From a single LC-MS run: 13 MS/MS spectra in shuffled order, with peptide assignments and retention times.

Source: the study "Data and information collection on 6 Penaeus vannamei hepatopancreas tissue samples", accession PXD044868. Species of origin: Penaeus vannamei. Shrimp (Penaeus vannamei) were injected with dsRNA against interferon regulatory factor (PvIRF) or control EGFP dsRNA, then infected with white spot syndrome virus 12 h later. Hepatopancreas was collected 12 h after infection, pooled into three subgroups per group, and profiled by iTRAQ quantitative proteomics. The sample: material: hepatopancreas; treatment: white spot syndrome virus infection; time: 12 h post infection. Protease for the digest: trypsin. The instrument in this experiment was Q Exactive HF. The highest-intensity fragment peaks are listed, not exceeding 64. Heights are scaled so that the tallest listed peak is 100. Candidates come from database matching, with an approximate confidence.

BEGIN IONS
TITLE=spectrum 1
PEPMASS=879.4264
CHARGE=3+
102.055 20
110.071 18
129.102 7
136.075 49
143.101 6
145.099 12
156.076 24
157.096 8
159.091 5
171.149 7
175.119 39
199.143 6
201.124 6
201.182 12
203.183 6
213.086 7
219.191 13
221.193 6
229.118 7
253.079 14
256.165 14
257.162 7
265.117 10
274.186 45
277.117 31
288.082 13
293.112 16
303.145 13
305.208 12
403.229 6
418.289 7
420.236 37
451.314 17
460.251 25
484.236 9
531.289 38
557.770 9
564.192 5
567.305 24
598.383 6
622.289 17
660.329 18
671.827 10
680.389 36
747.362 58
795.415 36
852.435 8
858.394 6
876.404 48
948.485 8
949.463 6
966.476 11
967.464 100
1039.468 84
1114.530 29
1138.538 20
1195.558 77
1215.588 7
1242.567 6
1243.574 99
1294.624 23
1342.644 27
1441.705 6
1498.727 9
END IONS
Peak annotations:
175.119	y1
274.186	y2
403.229	y3
460.251	y4
531.289	y5
660.329	y6
747.362	y7
876.404	y8
1039.468	y9
1138.538	y10
1195.558	y11
1294.624	y12
420.236	b1
567.305	b2
680.389	b3
795.415	b4
852.435	b5
967.464	b6
1114.530	b7
1243.574	b8
1342.644	b9
1441.705	b10
1498.727	b11
257.162	y2-NH3
858.394	y8-H2O
949.463	b6-H2O
1215.588	a8
129.102	internal VG-CO
157.096	internal VG
171.149	internal VV-CO
199.143	internal VV
201.124	internal ID-CO
229.118	internal ID
256.165	internal VVG
265.117	internal YE-CO
277.117	internal FE
288.082	internal DGD
293.112	internal YE
102.055	E immonium
136.075	Y immonium
Peptide: (+304.21)-DFIDGDFEVVGVYESEAGEVR (firm)
Eluted at 54.2 min

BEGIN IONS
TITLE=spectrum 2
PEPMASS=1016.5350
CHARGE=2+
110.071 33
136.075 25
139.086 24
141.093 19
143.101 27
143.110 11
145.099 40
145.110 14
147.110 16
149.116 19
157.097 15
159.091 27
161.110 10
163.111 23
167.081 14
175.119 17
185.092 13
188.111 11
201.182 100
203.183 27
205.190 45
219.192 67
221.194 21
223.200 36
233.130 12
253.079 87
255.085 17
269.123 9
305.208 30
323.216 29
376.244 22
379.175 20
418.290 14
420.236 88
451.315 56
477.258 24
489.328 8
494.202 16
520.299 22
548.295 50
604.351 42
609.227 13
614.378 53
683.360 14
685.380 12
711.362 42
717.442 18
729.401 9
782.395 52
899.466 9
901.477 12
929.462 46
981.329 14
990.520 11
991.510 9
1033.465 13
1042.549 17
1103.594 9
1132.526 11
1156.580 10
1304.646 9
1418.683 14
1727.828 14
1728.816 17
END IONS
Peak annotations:
451.315	y1
614.378	y2
729.401	y3
990.520	y5
1103.594	y6
420.236	b1
477.258	b2
548.295	b3
711.362	b4
782.395	b5
929.462	b6
1042.549	b7
1156.580	b8
1418.683	b10
520.299	a3
683.360	a4
136.075	Y immonium
Peptide: (+304.21)-DGAYAFINFDYK(+304.21) (firm)
Eluted at 50.2 min

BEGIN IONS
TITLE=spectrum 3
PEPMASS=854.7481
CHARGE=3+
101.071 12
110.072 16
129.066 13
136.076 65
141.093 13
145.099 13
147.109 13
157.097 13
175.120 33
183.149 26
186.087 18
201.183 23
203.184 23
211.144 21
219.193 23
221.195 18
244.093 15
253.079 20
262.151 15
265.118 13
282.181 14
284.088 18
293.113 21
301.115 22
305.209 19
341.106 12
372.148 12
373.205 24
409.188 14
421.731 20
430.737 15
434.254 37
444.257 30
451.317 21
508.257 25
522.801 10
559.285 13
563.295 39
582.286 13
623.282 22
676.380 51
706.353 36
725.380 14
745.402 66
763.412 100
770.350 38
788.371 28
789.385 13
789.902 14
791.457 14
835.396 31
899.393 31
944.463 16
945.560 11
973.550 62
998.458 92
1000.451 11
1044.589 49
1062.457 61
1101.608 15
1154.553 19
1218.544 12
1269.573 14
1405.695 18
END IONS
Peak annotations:
175.120	y1
262.151	y2
409.188	y3
508.257	y4
623.282	y5
770.350	y6
899.393	y7
1062.457	y8
1218.544	y10
434.254	b1
563.295	b2
676.380	b3
763.412	b4
973.550	b6
1044.589	b7
1101.608	b8
444.257	y4-CH4SO
559.285	y5-CH4SO
706.353	y6-CH4SO
835.396	y7-CH4SO
998.458	y8-CH4SO
1154.553	y10-CH4SO
1269.573	y11-CH4SO
745.402	b4-H2O
945.560	a6
129.066	internal AG
157.097	internal GV
183.149	internal PL-CO
186.087	internal GQ
211.144	internal PL
244.093	internal QD
265.118	internal YE-CO
282.181	internal PLA
293.113	internal YE
301.115	internal GQD
372.148	internal AGQD
582.286	internal PLAGQD
101.071	Q immonium
136.076	Y immonium
Peptide: (+304.21)-EELSPLAGQDGVYEFDVM(+15.99)SR (firm)
Eluted at 47.9 min

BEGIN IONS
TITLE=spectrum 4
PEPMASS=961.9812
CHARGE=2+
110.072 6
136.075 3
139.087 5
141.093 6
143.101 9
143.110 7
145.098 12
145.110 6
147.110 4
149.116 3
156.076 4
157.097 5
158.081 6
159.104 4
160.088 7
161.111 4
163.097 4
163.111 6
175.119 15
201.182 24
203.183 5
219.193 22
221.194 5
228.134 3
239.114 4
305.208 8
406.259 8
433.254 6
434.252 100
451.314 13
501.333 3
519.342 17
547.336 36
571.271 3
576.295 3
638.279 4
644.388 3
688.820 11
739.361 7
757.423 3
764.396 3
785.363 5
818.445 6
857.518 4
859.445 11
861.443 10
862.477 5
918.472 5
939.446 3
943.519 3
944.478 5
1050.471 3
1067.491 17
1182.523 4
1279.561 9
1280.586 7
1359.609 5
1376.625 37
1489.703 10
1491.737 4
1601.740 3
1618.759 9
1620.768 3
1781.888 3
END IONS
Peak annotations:
175.119	y1
576.295	y4
739.361	y5
939.446	y7
1067.491	y8
1182.523	y9
1279.561	y10
1376.625	y11
688.820	y11++
1489.703	y12
434.252	b1
547.336	b2
644.388	b3
1620.768	b11
1050.471	y8-NH3
1359.609	y11-NH3
406.259	a1
519.342	a2
638.279	internal PPDQAE
136.075	Y immonium
Peptide: (+304.21)-ELPPDQAEYC(+57.02)IQR (firm)
Eluted at 33.1 min

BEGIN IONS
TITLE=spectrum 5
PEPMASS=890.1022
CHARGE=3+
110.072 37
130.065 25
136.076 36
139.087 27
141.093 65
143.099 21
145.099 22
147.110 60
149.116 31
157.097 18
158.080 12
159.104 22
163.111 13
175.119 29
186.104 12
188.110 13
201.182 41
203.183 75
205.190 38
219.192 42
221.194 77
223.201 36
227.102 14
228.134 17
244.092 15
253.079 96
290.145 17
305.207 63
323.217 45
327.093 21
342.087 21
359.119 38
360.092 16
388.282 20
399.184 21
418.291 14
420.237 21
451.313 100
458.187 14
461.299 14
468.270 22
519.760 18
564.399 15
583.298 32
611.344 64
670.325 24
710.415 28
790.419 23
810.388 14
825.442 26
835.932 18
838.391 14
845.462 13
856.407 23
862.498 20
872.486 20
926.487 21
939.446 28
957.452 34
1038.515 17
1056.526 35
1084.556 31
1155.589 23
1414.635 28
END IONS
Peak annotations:
451.313	y1
611.344	y2
710.415	y3
825.442	y4
926.487	y5
1084.556	y7
1155.589	y8
468.270	b1
583.298	b2
670.325	b3
856.407	b4
957.452	b5
1056.526	b6
1414.635	b9
838.391	b4-H2O
939.446	b5-H2O
1038.515	b6-H2O
228.134	internal VAG
359.119	internal QDD
458.187	internal VQDD
136.076	Y immonium
305.207	intact tag
Peptide: (+304.21)-YDSWTVQDDVAGTTDVC(+57.02)K(+304.21) (firm)
Eluted at 41.4 min

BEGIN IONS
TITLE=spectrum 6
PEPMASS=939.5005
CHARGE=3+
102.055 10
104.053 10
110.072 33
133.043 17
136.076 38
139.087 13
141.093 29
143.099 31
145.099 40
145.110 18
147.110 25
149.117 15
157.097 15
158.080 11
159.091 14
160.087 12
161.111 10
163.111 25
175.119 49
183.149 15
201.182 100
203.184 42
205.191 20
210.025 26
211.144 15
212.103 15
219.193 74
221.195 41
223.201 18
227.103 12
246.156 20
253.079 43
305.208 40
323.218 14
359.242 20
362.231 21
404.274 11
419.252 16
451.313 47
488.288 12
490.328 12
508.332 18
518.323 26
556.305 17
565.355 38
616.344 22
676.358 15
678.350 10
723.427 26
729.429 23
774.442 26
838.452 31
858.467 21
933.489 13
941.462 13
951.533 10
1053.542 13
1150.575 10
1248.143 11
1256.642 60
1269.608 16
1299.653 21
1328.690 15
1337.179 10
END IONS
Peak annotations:
175.119	y1
246.156	y2
359.242	y3
488.288	y4
616.344	y5
729.429	y6
858.467	y7
774.442	y10++
362.231	b1
419.252	b2
518.323	b3
678.350	b4
1053.542	b7
1269.608	b9
490.328	a3
933.489	precursor-H2O+++
102.055	E immonium
133.043	C(cam) immonium
Peptide: (+304.21)-GGVC(+57.02)FDLTDEQK(+304.21)EIQELAR (firm)
Eluted at 49.5 min

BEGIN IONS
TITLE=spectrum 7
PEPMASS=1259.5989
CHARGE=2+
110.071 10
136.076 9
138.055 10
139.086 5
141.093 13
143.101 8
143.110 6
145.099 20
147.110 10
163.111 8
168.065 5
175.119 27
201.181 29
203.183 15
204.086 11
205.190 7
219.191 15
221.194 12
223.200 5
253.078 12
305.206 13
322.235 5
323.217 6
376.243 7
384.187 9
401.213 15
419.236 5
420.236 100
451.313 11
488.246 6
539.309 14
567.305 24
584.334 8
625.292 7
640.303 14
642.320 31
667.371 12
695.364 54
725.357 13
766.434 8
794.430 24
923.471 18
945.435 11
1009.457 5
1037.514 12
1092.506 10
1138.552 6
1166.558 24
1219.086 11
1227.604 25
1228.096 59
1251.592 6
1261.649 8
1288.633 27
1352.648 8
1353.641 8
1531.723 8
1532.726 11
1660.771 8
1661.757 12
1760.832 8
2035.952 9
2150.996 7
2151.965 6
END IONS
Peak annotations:
175.119	y1
401.213	y3
488.246	y4
642.320	y6
420.236	b1
567.305	b2
695.364	b3
794.430	b4
923.471	b5
1037.514	b6
1166.558	b7
384.187	y3-NH3
625.292	y6-NH3
725.357	y7-CH4SO
945.435	y9-CH4SO
1092.506	y10-CH4SO
1288.633	y12-CH4SO
539.309	a2
667.371	a3
766.434	a4
136.076	Y immonium
Peptide: (+304.21)-DFQVENEPVFGYM(+15.99)PGSPER (firm)
Eluted at 44.7 min

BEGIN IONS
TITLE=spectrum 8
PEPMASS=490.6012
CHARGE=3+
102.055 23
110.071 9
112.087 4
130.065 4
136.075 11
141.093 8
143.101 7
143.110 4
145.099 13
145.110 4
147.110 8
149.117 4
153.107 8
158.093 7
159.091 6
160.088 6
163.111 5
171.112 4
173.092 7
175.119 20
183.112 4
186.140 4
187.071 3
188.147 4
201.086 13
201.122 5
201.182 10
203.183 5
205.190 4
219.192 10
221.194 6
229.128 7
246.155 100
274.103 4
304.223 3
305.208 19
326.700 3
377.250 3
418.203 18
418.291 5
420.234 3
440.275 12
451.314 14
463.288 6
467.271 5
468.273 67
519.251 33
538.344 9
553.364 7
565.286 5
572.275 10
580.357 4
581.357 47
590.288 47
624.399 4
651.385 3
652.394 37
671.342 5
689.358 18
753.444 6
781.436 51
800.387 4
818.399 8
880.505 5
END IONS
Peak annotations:
175.119	y1
246.155	y2
418.203	y4
519.251	y5
590.288	y6
689.358	y7
818.399	y8
468.273	b1
581.357	b2
652.394	b3
781.436	b4
880.505	b5
158.093	y1-NH3
229.128	y2-NH3
572.275	y6-H2O
671.342	y7-H2O
800.387	y8-H2O
440.275	a1
553.364	a2
624.399	a3
753.444	a4
171.112	internal VA
173.092	internal AT
187.071	internal DA
201.086	internal AE
274.103	internal TGD
102.055	E immonium
112.087	R-NH3 immonium
136.075	Y immonium
Peptide: (+304.21)-YLAEVATGDAR (firm)
Eluted at 40.2 min

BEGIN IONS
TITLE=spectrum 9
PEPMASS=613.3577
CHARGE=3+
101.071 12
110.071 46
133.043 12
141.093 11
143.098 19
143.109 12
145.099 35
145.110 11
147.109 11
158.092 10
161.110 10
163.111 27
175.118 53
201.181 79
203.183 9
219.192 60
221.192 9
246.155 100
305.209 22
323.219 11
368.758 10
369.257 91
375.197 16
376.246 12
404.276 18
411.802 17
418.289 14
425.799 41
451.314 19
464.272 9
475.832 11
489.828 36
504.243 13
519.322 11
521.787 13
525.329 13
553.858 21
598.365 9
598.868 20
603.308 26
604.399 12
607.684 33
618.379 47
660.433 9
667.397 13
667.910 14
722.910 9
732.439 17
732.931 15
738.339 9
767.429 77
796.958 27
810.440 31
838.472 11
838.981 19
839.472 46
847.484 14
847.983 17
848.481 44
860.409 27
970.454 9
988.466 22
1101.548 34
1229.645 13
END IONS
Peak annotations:
175.118	y1
246.155	y2
375.197	y3
504.243	y4
603.308	y5
860.409	y7
988.466	y8
1101.548	y9
369.257	b1++
425.799	b2++
489.828	b3++
553.858	b4++
618.379	b5++
667.910	b6++
732.439	b7++
796.958	b8++
158.092	y1-NH3
970.454	y8-H2O
607.684	precursor-NH3+++
101.071	Q immonium
305.209	intact tag
Peptide: (+304.21)-K(+304.21)LQQEVEEAR (firm)
Eluted at 30.5 min

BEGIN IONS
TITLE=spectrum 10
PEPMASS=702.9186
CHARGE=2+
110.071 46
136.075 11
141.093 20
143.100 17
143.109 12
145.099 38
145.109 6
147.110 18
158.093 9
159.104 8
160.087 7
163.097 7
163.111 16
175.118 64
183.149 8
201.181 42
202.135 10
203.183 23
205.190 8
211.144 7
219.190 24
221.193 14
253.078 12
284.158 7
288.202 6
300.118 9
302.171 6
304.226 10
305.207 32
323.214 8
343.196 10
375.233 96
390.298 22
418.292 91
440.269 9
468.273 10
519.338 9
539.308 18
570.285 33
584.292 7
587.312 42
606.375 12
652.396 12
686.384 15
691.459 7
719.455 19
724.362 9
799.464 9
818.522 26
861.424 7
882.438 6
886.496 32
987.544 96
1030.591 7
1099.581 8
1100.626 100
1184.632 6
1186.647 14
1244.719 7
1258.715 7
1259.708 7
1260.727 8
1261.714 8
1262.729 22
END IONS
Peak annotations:
175.118	y1
288.202	y2
375.233	y3
587.312	y5
686.384	y6
799.464	y7
886.496	y8
987.544	y9
418.292	b1
519.338	b2
606.375	b3
719.455	b4
818.522	b5
158.093	y1-NH3
570.285	y5-NH3
390.298	a1
691.459	a4
284.158	internal TSL-H2O
300.118	internal PDS
302.171	internal TSL
Peptide: (+304.21)-ITSLVPDSLR (firm)
Looks chimeric with: (+304.21)-YALPPGVLEHFETATR, 3+, precursor 702.38. Ions: b2 539.308, b3 652.396, y6 724.362, y7 861.424, b9 1244.719
Eluted at 49.4 min

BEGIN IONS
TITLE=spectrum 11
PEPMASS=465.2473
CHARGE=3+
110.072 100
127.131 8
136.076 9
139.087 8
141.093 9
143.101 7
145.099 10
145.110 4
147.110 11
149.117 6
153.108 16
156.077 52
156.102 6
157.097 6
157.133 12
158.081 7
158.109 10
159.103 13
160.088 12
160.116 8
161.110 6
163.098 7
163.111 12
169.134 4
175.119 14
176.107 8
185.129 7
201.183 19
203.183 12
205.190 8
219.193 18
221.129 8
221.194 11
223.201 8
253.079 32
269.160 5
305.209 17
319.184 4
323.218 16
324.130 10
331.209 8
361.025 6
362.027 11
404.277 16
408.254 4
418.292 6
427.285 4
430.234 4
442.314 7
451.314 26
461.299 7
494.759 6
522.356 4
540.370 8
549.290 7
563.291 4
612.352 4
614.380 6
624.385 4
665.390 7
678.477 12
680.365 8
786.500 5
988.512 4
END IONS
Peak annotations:
156.077	y1
269.160	y2
404.277	b1
665.390	b3
430.234	b5++
988.512	b6
494.759	b6++
563.291	b7++
324.130	internal HGE
110.072	H immonium
305.209	intact tag
Peptide: (+304.21)-VFNHGEHIH (firm)
Eluted at 22.3 min

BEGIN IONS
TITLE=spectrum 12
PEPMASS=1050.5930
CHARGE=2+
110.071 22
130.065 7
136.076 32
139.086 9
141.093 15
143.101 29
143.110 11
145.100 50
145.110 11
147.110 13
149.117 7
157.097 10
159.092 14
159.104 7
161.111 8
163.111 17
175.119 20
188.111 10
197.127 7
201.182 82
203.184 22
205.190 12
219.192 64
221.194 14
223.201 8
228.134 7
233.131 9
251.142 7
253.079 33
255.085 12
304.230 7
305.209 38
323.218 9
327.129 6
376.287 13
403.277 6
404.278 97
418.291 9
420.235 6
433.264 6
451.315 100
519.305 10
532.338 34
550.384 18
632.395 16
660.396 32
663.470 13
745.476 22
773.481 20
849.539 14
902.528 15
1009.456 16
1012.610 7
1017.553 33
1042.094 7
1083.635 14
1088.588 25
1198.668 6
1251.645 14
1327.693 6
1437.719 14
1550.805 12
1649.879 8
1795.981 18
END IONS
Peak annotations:
451.315	y1
550.384	y2
663.470	y3
849.539	y5
1012.610	y6
1083.635	y7
1198.668	y8
1327.693	y9
404.278	b1
532.338	b2
660.396	b3
773.481	b4
902.528	b5
1017.553	b6
1088.588	b7
1251.645	b8
1437.719	b10
1550.805	b11
1649.879	b12
376.287	a1
632.395	a3
1042.094	precursor-NH3++
136.076	Y immonium
Peptide: (+304.21)-VQQLEDAYGELVK(+304.21) (firm)
Eluted at 52.6 min

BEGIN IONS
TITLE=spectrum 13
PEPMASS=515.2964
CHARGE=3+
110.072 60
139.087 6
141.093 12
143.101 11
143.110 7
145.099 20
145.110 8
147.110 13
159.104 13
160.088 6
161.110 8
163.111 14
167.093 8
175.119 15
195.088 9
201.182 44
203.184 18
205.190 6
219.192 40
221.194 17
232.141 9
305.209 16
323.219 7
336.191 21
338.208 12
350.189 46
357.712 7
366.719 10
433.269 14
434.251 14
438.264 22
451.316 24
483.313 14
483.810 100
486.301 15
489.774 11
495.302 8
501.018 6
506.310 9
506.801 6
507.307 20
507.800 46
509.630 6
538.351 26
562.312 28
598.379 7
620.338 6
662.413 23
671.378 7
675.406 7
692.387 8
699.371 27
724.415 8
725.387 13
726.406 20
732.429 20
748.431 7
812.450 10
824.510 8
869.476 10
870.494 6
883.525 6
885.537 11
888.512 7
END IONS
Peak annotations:
451.316	y1
538.351	y2
675.406	y3
338.208	y3++
732.429	y4
366.719	y4++
433.269	b1
562.312	b2
699.371	b3
350.189	b3++
812.450	b4
869.476	b5
357.712	y4-H2O++
671.378	a3
110.072	H immonium
305.209	intact tag
Peptide: (+304.21)-QEHIGHSK(+304.21) (firm)
Eluted at 13.9 min